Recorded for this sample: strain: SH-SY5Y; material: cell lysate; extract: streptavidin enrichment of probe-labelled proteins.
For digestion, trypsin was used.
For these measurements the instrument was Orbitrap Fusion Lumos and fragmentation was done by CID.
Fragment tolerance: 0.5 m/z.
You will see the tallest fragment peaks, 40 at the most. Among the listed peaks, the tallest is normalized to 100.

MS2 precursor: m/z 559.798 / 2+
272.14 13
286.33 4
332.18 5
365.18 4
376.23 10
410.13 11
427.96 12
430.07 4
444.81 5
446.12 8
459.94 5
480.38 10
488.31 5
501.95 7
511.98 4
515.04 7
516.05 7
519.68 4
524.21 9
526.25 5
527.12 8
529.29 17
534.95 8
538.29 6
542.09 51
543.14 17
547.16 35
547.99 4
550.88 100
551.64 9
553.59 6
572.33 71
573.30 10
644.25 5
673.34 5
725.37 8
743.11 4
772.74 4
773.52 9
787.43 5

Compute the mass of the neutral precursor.
First m/z − 1.00728, then × 2: 1117.581 Da.

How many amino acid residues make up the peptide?
It has 8 residues.

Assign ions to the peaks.
550.88 (precursor-H2O++), 572.33 (y_3+), 547.16 (b_5+), 376.23 (y_1+), 573.30 (y_3+ isotope), 446.12 (b_4+), 725.37 (b_7-H2O+), 673.34 (y_4+), 332.18 (b_3+), 644.25 (b_6+), 787.43 (y_5+), 547.99 (b_5+ isotope)

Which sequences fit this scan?
DSENTPVK[TMT6plex]
Assignment confidence: 99%